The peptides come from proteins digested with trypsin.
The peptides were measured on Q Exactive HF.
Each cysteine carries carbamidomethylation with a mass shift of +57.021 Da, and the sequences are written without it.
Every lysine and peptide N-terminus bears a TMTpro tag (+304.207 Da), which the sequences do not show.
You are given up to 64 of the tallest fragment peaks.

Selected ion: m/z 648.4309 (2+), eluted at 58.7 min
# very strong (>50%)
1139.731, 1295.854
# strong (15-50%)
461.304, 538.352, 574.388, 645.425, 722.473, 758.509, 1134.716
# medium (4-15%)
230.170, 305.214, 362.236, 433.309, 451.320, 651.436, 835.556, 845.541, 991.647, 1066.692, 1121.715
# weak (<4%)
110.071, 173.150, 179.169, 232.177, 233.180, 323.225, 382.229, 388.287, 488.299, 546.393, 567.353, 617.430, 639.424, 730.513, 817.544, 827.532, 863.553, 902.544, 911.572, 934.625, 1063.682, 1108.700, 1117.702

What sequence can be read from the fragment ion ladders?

Precursor m/z = 648.4309, charge = 2+, neutral mass = 1294.847 Da.

y series, reading in from the C-terminus, initial value water plus a proton (19.018):
y1 451.320: +432.302 = K(+304.21)
y2 538.352: +87.032 = S
y3 651.436: +113.084 = L/I
y4 722.473: +71.037 = A
y5 835.556: +113.083 = L/I
y6 934.625: +99.069 = V
Taking the last y ion from MH+ leaves 361.23 = G with the terminal +304.21

b ladder from the N-terminus, baseline proton = 1.007:
b1 362.236: +361.229 = G with the terminal +304.21
b2 461.304: +99.068 = V
b3 574.388: +113.084 = L/I
b4 645.425: +71.037 = A
b5 758.509: +113.084 = L/I
b6 845.541: +87.032 = S
Beyond the last b ion, up to the whole peptide (MH+, less water): 432.30 = K(+304.21)

GVIAISK is the matched peptide, and its calculated mass is 1294.847 Da. Caveat: nothing in these steps tells L from I.

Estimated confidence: very high, 99%
Fragment ions: y(1) 451.320, y(2) 538.352, y(3) 651.436, y(4) 722.473, y(5) 835.556, y(6) 934.625, b(1) 362.236, b(2) 461.304, b(3) 574.388, b(4) 645.425, b(5) 758.509, b(6) 845.541, y(5)-H2O 817.544, b(6)-H2O 827.532, a(2) 433.309, a(3) 546.393, a(4) 617.430, a(5) 730.513, precursor-H2O++ 639.424, precursor 1295.854, tag ion 305.214